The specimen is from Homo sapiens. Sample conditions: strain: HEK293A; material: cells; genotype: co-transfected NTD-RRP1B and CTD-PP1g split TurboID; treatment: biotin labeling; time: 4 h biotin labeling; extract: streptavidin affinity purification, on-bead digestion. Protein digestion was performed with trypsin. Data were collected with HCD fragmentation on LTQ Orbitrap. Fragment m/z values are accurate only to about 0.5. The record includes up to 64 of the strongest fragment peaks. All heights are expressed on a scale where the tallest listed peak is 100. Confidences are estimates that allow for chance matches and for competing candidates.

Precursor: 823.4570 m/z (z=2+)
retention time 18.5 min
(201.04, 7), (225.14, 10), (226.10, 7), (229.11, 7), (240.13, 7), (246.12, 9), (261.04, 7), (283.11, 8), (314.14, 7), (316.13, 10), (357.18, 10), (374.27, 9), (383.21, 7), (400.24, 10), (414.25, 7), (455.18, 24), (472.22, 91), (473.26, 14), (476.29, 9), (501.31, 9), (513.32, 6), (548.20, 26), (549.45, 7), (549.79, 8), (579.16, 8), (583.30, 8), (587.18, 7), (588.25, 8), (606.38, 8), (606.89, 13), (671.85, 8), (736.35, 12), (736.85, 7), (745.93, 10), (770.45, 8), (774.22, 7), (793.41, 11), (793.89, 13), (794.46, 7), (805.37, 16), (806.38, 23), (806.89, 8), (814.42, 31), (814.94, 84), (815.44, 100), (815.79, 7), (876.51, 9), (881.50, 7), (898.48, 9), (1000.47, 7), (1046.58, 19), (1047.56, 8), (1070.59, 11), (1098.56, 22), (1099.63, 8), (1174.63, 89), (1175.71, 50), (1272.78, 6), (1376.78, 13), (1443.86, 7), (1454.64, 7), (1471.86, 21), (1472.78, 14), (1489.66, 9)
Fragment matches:
548.20	y4
876.51	y7
1046.58	y9
1174.63	y10
1376.78	y12
1489.66	y13
357.18	b3
472.22	b4
770.45	b7
898.48	b8
1098.56	b10
549.79	b10^2+
606.38	b11^2+
671.85	b12^2+
1471.86	b13
1272.78	y11-NH3
455.18	b4-NH3
583.30	b5-NH3
881.50	b8-NH3
1454.64	b13-NH3
1070.59	a10
1443.86	a13
736.35	b13^2+ or y13-H2O^2+
814.42	precursor-H2O^2+
815.44	precursor-NH3^2+
473.26	b4 isotope
1047.56	y9 isotope
1099.63	b10 isotope
1175.71	y10 isotope
Leading candidate: RLSDKGLKAELMER
Match confidence: very strong, 99%
Lower-ranked matches: n/a
Modified residues: none
Chemical formula: C69H124N22O22S
Calculated monoisotopic mass: 1644.8981 Da
Share of listed intensity explained: 62%
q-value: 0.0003
From protein: Heterogeneous nuclear ribonucleoprotein U (HNRNPU, Q00839)
Residues: 24-37
Precursor neutral mass: 1644.899 Da